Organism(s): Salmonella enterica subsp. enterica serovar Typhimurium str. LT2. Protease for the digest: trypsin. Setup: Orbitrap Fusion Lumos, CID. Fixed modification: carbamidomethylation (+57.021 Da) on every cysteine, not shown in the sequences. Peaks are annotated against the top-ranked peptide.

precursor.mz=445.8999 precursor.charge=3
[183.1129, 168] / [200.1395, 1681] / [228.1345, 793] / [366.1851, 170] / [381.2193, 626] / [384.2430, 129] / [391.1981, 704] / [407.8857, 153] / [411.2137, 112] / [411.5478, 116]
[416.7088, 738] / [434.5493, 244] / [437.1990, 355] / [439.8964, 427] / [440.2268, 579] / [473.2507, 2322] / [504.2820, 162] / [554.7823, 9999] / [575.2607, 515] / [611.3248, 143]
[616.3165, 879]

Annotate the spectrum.
575.2607 (y5) | 366.1851 (y6++) | 416.7088 (y7++) | 473.2507 (y8++) | 554.7823 (y9++) | 611.3248 (y10++) | 407.8857 (y10+++) | 228.1345 (b2) | 391.1981 (b3) | 504.2820 (b4) | 381.2193 (b6++) | 200.1395 (a2) | 439.8964 (precursor-H2O+++) | 440.2268 (precursor-NH3+++)

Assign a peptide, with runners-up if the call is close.
NLYLTRPDMGR
How sure: 99%